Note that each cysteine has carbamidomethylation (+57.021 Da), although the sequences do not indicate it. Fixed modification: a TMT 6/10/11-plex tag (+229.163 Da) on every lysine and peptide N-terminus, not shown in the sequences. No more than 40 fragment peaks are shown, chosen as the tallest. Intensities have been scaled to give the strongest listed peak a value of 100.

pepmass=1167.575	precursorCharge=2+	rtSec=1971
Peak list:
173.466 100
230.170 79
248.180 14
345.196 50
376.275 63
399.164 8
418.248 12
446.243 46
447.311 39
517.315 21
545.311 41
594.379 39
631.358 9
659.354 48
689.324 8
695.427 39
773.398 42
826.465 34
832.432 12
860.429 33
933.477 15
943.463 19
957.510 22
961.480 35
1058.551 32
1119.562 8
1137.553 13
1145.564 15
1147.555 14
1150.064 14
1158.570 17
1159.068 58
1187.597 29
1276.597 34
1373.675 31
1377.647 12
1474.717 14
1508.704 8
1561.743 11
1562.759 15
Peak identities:
- 230.170: tag ion
- 345.196: b(1)
- 376.275: y(1)
- 418.248: a(2)
- 446.243: b(2)
- 447.311: y(2)
- 517.315: a(3)
- 545.311: b(3)
- 594.379: y(3)
- 631.358: a(4)
- 659.354: b(4)
- 695.427: y(4)
- 773.398: b(5)
- 826.465: y(5)
- 832.432: a(6)
- 860.429: b(6)
- 933.477: a(7)
- 943.463: b(7)-H2O
- 957.510: y(6)
- 961.480: b(7)
- 1058.551: y(7)
- 1119.562: a(8)
- 1147.555: b(8)
- 1158.570: prec-H2O(2+)
- 1159.068: prec-NH3(2+)
- 1187.597: y(8)
- 1276.597: b(9)
- 1373.675: y(9)
- 1377.647: b(10)
- 1474.717: y(10)
- 1561.743: y(11)
- 1562.759: y(11) 13C
Proposed peptide: DTVNNSTWETMMTFAK 99%
Formula: C96[13C]8H162N22[15N]2O32S2 | Protein match: Trehalose synthase-like protein (CTHT_0019540, G0S338) | Protein's organism: Chaetomium thermophilum

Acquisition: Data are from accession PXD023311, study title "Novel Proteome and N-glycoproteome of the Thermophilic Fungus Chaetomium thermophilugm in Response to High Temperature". The sample analysed here came from Thermochaetoides thermophila. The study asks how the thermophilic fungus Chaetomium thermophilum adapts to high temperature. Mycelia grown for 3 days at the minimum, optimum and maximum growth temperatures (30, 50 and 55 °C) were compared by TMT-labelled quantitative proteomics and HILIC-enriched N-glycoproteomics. The sample: strain: CGMCC 3.17990; material: mycelium; medium: CCM medium; time: 3 days growth; temperature: 30, 50 and 55 °C mixed in one TMT set; fraction: 9. The protease here was trypsin. MS2 spectra: HCD, acquired on Q Exactive Plus.